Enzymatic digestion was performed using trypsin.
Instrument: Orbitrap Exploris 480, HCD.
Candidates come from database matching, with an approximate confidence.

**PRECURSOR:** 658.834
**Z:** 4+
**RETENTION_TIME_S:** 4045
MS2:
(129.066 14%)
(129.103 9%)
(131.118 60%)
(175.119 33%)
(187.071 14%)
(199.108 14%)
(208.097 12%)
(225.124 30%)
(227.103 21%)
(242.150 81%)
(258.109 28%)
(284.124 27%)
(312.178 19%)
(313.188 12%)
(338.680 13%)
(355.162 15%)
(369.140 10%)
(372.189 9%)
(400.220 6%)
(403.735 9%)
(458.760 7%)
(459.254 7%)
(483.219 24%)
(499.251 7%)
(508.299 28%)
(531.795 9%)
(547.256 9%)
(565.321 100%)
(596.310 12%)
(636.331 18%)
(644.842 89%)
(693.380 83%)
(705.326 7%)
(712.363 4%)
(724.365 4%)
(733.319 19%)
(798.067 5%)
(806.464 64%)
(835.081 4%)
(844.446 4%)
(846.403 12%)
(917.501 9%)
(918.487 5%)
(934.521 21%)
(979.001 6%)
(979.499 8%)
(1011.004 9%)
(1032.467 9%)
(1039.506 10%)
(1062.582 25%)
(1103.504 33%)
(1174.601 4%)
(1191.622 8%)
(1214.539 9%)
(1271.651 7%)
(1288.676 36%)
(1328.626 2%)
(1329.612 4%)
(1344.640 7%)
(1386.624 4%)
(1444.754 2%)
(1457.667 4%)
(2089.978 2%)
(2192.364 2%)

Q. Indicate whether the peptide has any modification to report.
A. Yes. Modification list: oxidation on M9.

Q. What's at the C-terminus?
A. R, arginine.

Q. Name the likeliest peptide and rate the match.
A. IQAGEIGEM[+15.9949]KDGVPEGAQLQGPVHR
ID confidence: 0.99
Other candidates: none found

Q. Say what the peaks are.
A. 175.119 [y1] | 312.178 [y2] | 508.299 [y4] | 565.321 [y5] | 693.380 [y6] | 806.464 [y7] | 403.735 [y7^2+] | 934.521 [y8] | 1062.582 [y10] | 531.795 [y10^2+] | 1191.622 [y11] | 596.310 [y11^2+] | 1288.676 [y12] | 644.842 [y12^2+] | 1444.754 [y14] | 844.446 [y16^2+] | 1011.004 [y19^2+] | 242.150 [b2] | 313.188 [b3] | 499.251 [b5] | 1344.640 [b13] | 338.680 [y6-17^2+] | 917.501 [y8-17] | 459.254 [y8-17^2+] | 1174.601 [y11-17] | 1271.651 [y12-17] | 636.331 [y12-17^2+] | 979.001 [y19-64^2+] | 225.124 [b2-17] | 129.066 [AG internal] | 187.071 [GE internal] | 199.108 [PE-28 internal] | 227.103 [PE internal] | 258.109 [AGE internal] | 284.124 [PEG internal] | 355.162 [PEGA internal] | 400.220 [KDGV internal] | 483.219 [PEGAQ internal] | 979.499 [y19-64^2+ iso1]

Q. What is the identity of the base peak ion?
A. m/z 565.321 represents y5, namely the last 5 residues (GPVHR), charge 1+.

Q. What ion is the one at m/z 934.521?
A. The annotation at m/z 934.521 is y8, which stands for the last 8 residues (QLQGPVHR), charge 1+.

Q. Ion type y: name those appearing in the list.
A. y1, y2, y4, y5, y6, y7, y8, y10, y11, y12, y14, y16 and y19.

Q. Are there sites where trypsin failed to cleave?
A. 1 left uncut: after K10.